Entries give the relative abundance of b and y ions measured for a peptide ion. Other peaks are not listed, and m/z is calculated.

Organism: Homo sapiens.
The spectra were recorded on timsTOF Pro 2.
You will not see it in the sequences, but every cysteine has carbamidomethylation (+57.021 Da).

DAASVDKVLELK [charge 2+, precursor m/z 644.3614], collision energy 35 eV
187.071 ... 397 [b2]; 258.108 ... 984 [b3]; 260.197 ... 646 [y2]; 345.140 ... 984 [b4]; 389.239 ... 999 [y3]; 502.324 ... 646 [y4]; 559.236 ... 691 [b6]; 601.392 ... 588 [y5]; 687.331 ... 793 [b7]; 729.487 ... 896 [y6]
786.399 ... 676 [b8]; 844.514 ... 793 [y7]; 899.483 ... 309 [b9]; 943.582 ... 984 [y8]; 1028.526 ... 705 [b10]; 1030.614 ... 632 [y9]; 1101.651 ... 632 [y10]; 1141.610 ... 294 [b11]

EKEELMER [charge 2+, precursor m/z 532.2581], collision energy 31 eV
304.162 ... 484 [y2]; 387.187 ... 355 [b3]; 435.202 ... 999 [y3]; 548.286 ... 808 [y4]; 629.314 ... 149 [b5]; 677.329 ... 880 [y5]; 806.371 ... 602 [y6]; 889.397 ... 160 [b7]; 934.466 ... 340 [y7]

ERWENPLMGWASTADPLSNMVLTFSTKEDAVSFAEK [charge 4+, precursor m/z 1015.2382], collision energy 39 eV
347.193 ... 148 [y3]; 406.688 ... 781 [b6^2]; 463.230 ... 356 [b7^2]; 528.750 ... 761 [b8^2]; 557.261 ... 495 [b9^2]; 581.293 ... 99 [y5]; 650.301 ... 455 [b10^2]; 685.819 ... 999 [b11^2]; 715.316 ... 435 [b5]; 729.335 ... 564 [b12^2]
729.859 ... 712 [y13^2]; 779.859 ... 109 [b13^2]; 815.378 ... 257 [b14^2]; 872.891 ... 287 [b15^2]; 925.453 ... 129 [b7]; 951.979 ... 129 [y17^2]; 977.959 ... 99 [b17^2]; 995.468 ... 406 [y9]; 1009.001 ... 267 [y18^2]; 1021.475 ... 218 [b18^2]
1052.517 ... 257 [y19^2]; 1056.493 ... 109 [b8]; 1113.515 ... 386 [b9]; 1157.585 ... 791 [y21^2]; 1215.099 ... 465 [y22^2]; 1224.611 ... 336 [y11]; 1250.617 ... 366 [y23^2]; 1299.594 ... 455 [b10]; 1300.617 ... 356 [b23^2]; 1301.141 ... 99 [y24^2]
1311.643 ... 445 [y12]; 1344.657 ... 99 [y25^2]; 1370.631 ... 208 [b11]; 1380.176 ... 139 [y26^2]; 1501.726 ... 356 [y28^2]

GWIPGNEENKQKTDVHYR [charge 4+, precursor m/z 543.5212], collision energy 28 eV
238.124 ... 477 [y3^2]; 244.108 ... 999 [b2]; 287.658 ... 515 [y4^2]; 475.241 ... 76 [y3]; 574.310 ... 340 [y4]; 587.820 ... 182 [y9^2]; 689.337 ... 340 [y5]; 709.363 ... 628 [y11^2]; 790.384 ... 348 [y6]; 859.416 ... 318 [y14^2]
918.479 ... 182 [y7]; 1046.538 ... 250 [y8]; 1057.524 ... 129 [y17^2]; 1174.633 ... 204 [y9]

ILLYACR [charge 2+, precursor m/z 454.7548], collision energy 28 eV
227.175 ... 83 [b2]; 335.150 ... 145 [y2]; 406.187 ... 334 [y3]; 569.250 ... 619 [y4]; 682.334 ... 999 [y5]; 795.418 ... 91 [y6]

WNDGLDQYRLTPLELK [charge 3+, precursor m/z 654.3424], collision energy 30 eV
473.178 ... 999 [b4]; 599.376 ... 676 [y5]; 630.869 ... 938 [y10^2]; 688.383 ... 323 [y11^2]; 744.925 ... 553 [y12^2]; 773.435 ... 492 [y13^2]; 830.949 ... 323 [y14^2]; 887.970 ... 307 [y15^2]; 907.957 ... 707 [b15^2]; 1148.512 ... 323 [b9]

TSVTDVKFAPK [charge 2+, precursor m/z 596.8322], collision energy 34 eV
244.166 ... 413 [y2]; 288.155 ... 115 [b3]; 315.203 ... 125 [y3]; 389.203 ... 106 [b4]; 462.271 ... 202 [y4]; 504.230 ... 96 [b5]; 590.366 ... 999 [y5]; 689.434 ... 759 [y6]; 731.393 ... 394 [b7]; 804.461 ... 403 [y7]
905.509 ... 106 [y8]; 1004.578 ... 269 [y9]; 1091.609 ... 279 [y10]

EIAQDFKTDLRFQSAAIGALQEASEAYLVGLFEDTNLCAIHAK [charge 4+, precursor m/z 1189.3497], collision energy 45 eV
355.209 ... 927 [y3]; 539.330 ... 376 [y5]; 557.257 ... 492 [b5]; 699.361 ... 492 [y6]; 704.325 ... 579 [b6]; 732.878 ... 652 [b12^2]; 766.382 ... 622 [y13^2]; 794.893 ... 348 [y14^2]; 812.445 ... 391 [y7]; 911.460 ... 536 [b16^2]
968.002 ... 999 [b17^2]; 1032.031 ... 405 [b19^2]; 1048.495 ... 739 [b9]; 1088.573 ... 434 [b20^2]; 1226.097 ... 333 [y22^2]; 1290.126 ... 304 [y23^2]; 1396.198 ... 319 [b26^2]; 1410.697 ... 159 [y26^2]; 1477.730 ... 348 [b27^2]; 1534.272 ... 565 [b28^2]
1583.806 ... 753 [b29^2]; 1588.779 ... 348 [y14]

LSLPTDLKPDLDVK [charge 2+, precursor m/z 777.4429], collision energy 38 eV
314.207 ... 999 [b3]; 411.260 ... 283 [b4]; 686.372 ... 607 [y6]; 868.514 ... 310 [b8]; 1143.626 ... 513 [y10]; 1240.678 ... 702 [y11]; 1440.794 ... 675 [y13]

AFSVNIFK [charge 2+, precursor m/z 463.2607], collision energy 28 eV
219.113 ... 356 [b2]; 294.181 ... 698 [y2]; 407.265 ... 438 [y3]; 521.308 ... 630 [y4]; 620.377 ... 137 [y5]; 707.409 ... 999 [y6]; 779.409 ... 725 [b7]; 854.477 ... 547 [y7]